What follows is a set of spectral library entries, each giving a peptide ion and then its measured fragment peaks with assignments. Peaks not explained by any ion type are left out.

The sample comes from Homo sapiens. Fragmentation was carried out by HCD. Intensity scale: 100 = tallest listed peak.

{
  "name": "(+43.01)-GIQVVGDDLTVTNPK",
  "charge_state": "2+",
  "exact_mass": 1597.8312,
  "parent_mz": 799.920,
  "peak_list": [[101.071,8,"immonium Q"],[129.102,11,"y1-H2O"],[147.113,9,"y1"],[173.128,4,"TV-CO internal"],[183.113,10,"TV-H2O internal"],[186.124,13,"a2"],[200.139,10,"QV-CO internal"],[201.123,9,"TV internal"],[214.118,54,"b2"],[215.139,11,"LT internal"],[226.155,6,"y2-H2O"],[228.134,10,"QV internal"],[229.118,24,"DL internal"],[242.150,18,"IQ internal"],[244.165,31,"y2"],[341.181,4,"y3-NH3"],[342.177,100,"b3"],[358.208,19,"y3"],[424.219,3,"b4-NH3"],[441.245,68,"b4"],[459.255,21,"y4"],[540.315,12,"b5"],[558.323,12,"y5"],[659.370,9,"y6"],[772.455,7,"y7"],[887.483,8,"y8"],[1002.506,10,"y9"],[1059.529,64,"y10"],[1158.599,48,"y11"],[1257.661,18,"y12"]]
}
Confidence: 0.99